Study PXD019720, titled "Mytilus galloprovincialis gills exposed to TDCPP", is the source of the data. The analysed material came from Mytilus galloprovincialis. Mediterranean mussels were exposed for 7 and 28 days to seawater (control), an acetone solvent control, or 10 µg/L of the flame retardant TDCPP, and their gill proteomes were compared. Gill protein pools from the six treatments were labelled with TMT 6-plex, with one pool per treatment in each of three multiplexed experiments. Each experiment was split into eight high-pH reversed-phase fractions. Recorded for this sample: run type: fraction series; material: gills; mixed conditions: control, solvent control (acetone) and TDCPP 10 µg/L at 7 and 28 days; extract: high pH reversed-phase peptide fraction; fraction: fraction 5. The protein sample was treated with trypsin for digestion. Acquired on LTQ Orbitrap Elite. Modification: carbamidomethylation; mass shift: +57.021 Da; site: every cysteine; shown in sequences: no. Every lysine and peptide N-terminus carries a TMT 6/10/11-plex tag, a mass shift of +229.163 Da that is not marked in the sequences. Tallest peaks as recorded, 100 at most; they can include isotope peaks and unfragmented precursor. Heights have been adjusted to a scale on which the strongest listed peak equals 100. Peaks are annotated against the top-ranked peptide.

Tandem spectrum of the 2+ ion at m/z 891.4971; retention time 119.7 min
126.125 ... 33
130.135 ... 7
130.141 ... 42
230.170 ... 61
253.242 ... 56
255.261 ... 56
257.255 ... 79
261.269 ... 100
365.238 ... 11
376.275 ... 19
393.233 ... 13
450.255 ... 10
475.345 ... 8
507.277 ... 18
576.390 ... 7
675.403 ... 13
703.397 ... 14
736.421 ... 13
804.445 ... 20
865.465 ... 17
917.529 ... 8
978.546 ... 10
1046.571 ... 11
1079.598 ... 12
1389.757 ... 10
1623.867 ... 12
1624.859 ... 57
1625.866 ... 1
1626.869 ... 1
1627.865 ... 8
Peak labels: 126.125 [reporter ion], 130.135 [reporter ion], 130.141 [reporter ion], 230.170 [tag ion], 365.238 [a1], 376.275 [y1], 393.233 [b1], 450.255 [b2], 475.345 [y2], 507.277 [b3], 576.390 [y3], 675.403 [a5], 703.397 [b5], 736.421 [y4], 804.445 [b6], 865.465 [y5], 917.529 [b7], 978.546 [y6], 1046.571 [b8], 1079.598 [y7], 1389.757 [y11]
Assignment: YGGPVTIECTVK
Match probability: 99%
Chemical formula: C74[13C]8H134N16[15N]2O23S
Calculated mass: 1780.9799 Da
Intensity explained: 49%
Bond coverage: 10 of 11
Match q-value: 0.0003
Protein: Collagen, type VI, alpha (MGAL_10B022863, A0A8B6H779)
Residues: 2901-2912
Species: Mytilus galloprovincialis